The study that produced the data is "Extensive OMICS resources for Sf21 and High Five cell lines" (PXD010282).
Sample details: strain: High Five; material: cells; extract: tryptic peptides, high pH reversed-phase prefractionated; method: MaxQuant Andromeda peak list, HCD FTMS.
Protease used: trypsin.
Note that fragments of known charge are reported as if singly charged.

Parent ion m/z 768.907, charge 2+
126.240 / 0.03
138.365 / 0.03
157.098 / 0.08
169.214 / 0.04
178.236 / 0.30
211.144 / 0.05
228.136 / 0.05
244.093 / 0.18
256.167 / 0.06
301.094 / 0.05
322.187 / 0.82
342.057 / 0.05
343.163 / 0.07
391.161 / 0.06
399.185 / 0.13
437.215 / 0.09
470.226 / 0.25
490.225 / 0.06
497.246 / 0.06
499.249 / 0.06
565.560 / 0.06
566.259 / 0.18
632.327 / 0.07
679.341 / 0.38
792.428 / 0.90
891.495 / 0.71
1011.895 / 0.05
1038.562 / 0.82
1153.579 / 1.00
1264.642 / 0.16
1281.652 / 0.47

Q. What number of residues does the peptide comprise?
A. It contains 13 residues.

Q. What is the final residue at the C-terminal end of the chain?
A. R (arginine).

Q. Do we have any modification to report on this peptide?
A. No modification to report.

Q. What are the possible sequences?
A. VGVQDFVLLEDFR
P(correct): 99%

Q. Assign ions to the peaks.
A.
322.187	y2
437.215	y3
566.259	y4
679.341	y5
792.428	y6
891.495	y7
1038.562	y8
1153.579	y9
1281.652	y10
157.098	b2
256.167	b3
499.249	b5
632.327	y10-H2O 2+
228.136	internal VQ
244.093	internal QD
343.163	internal VQD
391.161	internal QDF

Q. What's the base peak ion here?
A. The annotation at m/z 1153.579 is y9, which stands for the last 9 residues (DFVLLEDFR), charge 1+.

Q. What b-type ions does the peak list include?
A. b2, b3 and b5.

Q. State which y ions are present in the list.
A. y2, y3, y4, y5, y6, y7, y8, y9 and y10.